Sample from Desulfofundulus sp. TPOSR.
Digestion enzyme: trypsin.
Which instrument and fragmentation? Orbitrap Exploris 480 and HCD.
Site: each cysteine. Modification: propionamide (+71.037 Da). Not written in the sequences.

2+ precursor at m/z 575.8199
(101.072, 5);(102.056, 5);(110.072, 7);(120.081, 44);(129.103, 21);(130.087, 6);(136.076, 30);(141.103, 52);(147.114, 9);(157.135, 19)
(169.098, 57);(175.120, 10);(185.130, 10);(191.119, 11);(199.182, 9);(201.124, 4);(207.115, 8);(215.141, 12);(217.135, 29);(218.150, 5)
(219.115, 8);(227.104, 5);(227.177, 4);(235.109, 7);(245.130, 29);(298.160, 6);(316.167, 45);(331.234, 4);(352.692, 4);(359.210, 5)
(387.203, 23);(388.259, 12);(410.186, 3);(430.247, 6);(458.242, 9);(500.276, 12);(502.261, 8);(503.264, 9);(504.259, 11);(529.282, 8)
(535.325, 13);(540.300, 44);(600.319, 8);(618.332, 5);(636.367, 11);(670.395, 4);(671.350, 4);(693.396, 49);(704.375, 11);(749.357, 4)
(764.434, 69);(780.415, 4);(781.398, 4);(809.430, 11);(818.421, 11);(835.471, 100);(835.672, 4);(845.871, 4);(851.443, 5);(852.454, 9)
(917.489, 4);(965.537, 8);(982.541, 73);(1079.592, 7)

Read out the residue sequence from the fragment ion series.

The 2+ precursor ion, m/z 575.8199, has neutral mass 1149.625 Da.

Beginning at water plus a proton (19.018), read the y ions from the C-terminus:
y1 147.114: +128.096 = K
y2 218.150: +71.036 = A
y3 331.234: +113.084 = L/I
y4 388.259: +57.025 = G
y5 535.325: +147.066 = F
y7 693.396: +158.071 = possibly A + S, or G + T (order not shown)
y8 764.434: +71.038 = A
y9 835.471: +71.037 = A
y10 982.541: +147.070 = F
y11 1079.592: +97.051 = P
What remains between the final y ion and the whole peptide (MH+)? 71.04 = A

b series, reading in from the N-terminus, initial value a proton (1.007):
b2 169.098: +168.091 = possibly A + P (order not shown)
b3 316.167: +147.069 = F
b4 387.203: +71.036 = A
b5 458.242: +71.039 = A

Together the steps give APFAA(158.071 Da)FGLAK, with each open stretch written as its mass. L stands for leucine or isoleucine, which have the same mass.

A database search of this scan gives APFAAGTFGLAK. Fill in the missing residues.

158.071 Da is GT, whose residues add up to 158.069.
Peptide mass: 1149.618 Da (calculated).

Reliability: high
Fragment matches:
835.471  y9
982.541  y10
764.434  y8
169.098  b2
141.103  a2
693.396  y7
316.167  b3
120.081  imm(F)
540.300  y11²⁺
217.135  int(PF-CO)
245.130  int(PF)
387.203  b4
129.103  y1-H2O
157.135  int(LA-CO)
535.325  y5
388.259  y4
191.119  int(FA-CO)
185.130  int(LA)
458.242  b5
147.114  y1
219.115  int(FA)
1079.592  y11
130.087  y1-NH3
430.247  a5
298.160  b3-H2O
218.150  y2
359.210  a4
331.234  y3
201.124  y2-NH3